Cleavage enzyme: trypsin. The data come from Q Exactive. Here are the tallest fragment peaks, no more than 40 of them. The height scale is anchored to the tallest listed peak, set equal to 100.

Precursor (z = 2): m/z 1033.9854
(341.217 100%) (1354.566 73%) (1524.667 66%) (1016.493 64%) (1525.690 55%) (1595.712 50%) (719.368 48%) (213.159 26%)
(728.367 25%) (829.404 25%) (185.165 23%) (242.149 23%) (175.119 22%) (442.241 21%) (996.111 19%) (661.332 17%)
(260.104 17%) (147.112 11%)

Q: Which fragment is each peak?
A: y1 +K (147.112), y4 +GHT (442.241), y7 +ASQ (728.367), y8 +T (829.404), y12 (1354.566), y14 +GI (1524.667), y15 +A (1595.712), b2 +VL (213.159), b3 +Q (341.217), a2 (185.165), LQ internal (242.149), QM internal (260.104)

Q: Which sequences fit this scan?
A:
* VLQMAGISDC[Carbamidomethyl]YTASQGHTK 99%

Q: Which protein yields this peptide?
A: Small ribosomal subunit protein uS5 (PANT1444_LOCUS16169, A0A7S0F1S5), residues 191 to 209; number of other genes with the same peptide: 1.

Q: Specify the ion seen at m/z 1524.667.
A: The peak at m/z 1524.667 is the ion y14, which here means the last 14 residues (GISDCYTASQGHTK), charge 1+.